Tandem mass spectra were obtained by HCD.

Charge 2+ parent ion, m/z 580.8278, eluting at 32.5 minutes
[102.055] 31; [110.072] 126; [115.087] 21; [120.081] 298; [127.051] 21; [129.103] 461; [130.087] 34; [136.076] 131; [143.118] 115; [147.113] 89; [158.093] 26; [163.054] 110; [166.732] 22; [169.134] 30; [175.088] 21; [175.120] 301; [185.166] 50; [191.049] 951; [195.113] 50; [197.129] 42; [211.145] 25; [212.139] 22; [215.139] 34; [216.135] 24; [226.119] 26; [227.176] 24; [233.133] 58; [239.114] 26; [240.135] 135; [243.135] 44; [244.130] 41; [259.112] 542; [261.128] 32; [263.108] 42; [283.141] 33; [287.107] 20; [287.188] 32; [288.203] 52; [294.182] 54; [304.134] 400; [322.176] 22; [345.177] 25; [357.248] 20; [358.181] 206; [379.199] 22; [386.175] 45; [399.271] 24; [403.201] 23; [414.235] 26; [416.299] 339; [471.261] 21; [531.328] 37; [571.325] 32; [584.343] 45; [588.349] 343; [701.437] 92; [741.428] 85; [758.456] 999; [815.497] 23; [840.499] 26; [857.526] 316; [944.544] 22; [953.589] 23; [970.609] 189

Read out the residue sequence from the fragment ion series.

With m/z 580.8278 and charge 2+, the precursor has a neutral mass of 1159.641 Da.

y series | from C-terminus | start H2O + H+ (19.018):
y1 175.120: +156.102 = R
y2 288.203: +113.083 = L/I
y3 416.299: +128.096 = K
y4 531.328: +115.029 = D
y5 588.349: +57.021 = G
y6 701.437: +113.088 = L/I
y7 758.456: +57.019 = G
y8 857.526: +99.070 = V
y9 970.609: +113.083 = L/I
How far from the last y ion to MH+? 190.04 = M(+15.99) with the terminal +43.01

Stepping through the b ions from the N-terminus, beginning from a proton (1.007):
b1 191.049: +190.042 = M(+15.99) with the terminal +43.01
b2 304.134: +113.085 = L/I
b3 403.201: +99.067 = V

The matched peptide is [Carbamyl]-M[Oxidation]LVGIGDKIR, calculated mass 1159.638 Da. The masses do not tell L from I, so that choice is not read from the ladders.

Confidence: 99%
Matched peaks:
  158.093 y1-NH3
  163.054 a1
  175.120 y1
  191.049 b1
  216.135 int(DK-CO)
  240.135 b2-CH4SO
  244.130 int(DK)
  288.203 y2
  304.134 b2
  399.271 y3-NH3
  403.201 b3
  414.235 int(IGDK)
  416.299 y3
  531.328 y4
  571.325 y5-NH3
  588.349 y5
  701.437 y6
  741.428 y7-NH3
  758.456 y7
  840.499 y8-NH3
  857.526 y8
  953.589 y9-NH3
  970.609 y9